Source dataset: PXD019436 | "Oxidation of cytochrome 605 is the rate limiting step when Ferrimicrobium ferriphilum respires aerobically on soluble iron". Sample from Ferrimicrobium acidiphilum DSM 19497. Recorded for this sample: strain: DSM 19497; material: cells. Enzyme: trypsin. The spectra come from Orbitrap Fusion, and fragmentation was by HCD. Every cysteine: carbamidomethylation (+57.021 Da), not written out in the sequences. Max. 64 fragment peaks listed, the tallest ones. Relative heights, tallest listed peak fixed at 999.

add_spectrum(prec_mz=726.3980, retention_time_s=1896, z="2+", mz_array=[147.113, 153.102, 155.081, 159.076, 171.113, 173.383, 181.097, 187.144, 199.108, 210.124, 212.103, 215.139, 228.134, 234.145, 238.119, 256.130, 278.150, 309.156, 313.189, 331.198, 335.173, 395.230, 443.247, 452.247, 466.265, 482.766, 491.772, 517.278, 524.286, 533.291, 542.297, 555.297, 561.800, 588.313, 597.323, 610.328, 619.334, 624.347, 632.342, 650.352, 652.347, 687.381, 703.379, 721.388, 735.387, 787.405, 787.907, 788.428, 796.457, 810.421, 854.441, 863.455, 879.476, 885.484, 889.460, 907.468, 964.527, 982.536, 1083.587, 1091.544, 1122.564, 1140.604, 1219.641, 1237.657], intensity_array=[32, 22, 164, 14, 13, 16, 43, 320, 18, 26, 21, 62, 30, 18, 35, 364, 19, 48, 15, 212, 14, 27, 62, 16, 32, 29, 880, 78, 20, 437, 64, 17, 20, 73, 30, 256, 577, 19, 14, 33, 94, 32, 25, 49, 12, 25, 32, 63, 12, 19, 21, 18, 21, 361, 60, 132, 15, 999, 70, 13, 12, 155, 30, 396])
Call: TIPGTPPTVAWPSK (high, 99%)
Precursor error: -0.4 ppm
Share of listed intensity explained: 89%
Backbone bonds with an ion: 12 of 13
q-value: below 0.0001
Organism: Ferrimicrobium acidiphilum
Measured neutral mass: 1450.781 Da
Specificity: one end was not made by the enzyme
What each peak is:
ion	m/z
y9+	982.536
y9++	491.772
y12++	619.334
y10-H2O++	533.291
y12+	1237.657
int PGT	256.130
y8+	885.484
a2+	187.144
y12-H2O++	610.328
y3+	331.198
int PG	155.081
y11+	1140.604
int PPTVAW	652.347
y4+	517.278
y5+	588.313
y10+	1083.587
y10++	542.297
y7+	788.428
y8++	443.247
b2+	215.139
int TP-H2O	181.097
int PGT-H2O	238.119
y6+	687.381
y1+	147.113
int PPTVA	466.265
y12-H2O+	1219.641
y9-H2O++	482.766
int PPTV	395.230
y11-H2O++	561.800
int TP	199.108
y2+	234.145
int PTVAW	555.297
b5-H2O+	452.247
y9-H2O+	964.527
y3-H2O+	313.189
int GT	159.076
int VA	171.113